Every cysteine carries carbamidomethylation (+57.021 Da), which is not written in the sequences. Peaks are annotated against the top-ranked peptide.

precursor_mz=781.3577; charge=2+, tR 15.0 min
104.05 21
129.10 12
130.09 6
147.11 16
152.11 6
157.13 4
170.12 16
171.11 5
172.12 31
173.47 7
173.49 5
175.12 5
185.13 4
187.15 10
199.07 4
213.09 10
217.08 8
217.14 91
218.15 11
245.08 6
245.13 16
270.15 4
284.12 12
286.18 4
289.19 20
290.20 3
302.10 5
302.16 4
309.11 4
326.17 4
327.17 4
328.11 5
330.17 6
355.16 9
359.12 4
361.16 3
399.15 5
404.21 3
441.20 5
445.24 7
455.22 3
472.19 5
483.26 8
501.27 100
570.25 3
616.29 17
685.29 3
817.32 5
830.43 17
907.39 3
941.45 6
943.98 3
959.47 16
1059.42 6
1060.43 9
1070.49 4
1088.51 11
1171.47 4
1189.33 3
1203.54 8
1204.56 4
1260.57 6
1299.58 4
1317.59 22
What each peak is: {"147.11": "y1", "218.15": "y2", "289.19": "y3", "404.21": "y4", "501.27": "y5", "616.29": "y6", "830.43": "y7", "959.47": "y8", "1088.51": "y9", "1203.54": "y10", "1260.57": "y11", "1317.59": "y12", "245.13": "b2", "302.16": "b3", "129.10": "y1-H2O", "130.09": "y1-NH3", "483.26": "y5-H2O", "941.45": "y8-H2O", "1070.49": "y9-H2O", "1299.58": "y12-H2O", "217.14": "a2", "171.11": "int LG", "213.09": "int DP", "217.08": "int DE-CO", "245.08": "int DE", "284.12": "int PDA", "302.10": "int GDE", "328.11": "int DPD", "330.17": "int K(hib)D", "355.16": "int PDAA", "359.12": "int GGDE", "399.15": "int DPDA", "104.05": "imm M"}
Leading candidate: MLGGDEEK(hib)DPDAAK, probability 90%
PTMs: hydroxyisobutyrylation on K8
Monoisotopic mass: 1560.6978 Da
Precursor mass error: +2.0 ppm
Backbone bonds with an ion: 12 of 13
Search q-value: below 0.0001
Source protein: Complexin-1 (Cplx1, P63040)
Stretches of unproven order: M1-L2

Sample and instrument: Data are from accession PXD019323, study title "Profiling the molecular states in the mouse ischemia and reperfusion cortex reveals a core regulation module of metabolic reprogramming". Organism(s): Mus musculus. Protease: trypsin. How were the spectra acquired? On Q Exactive Plus, using HCD.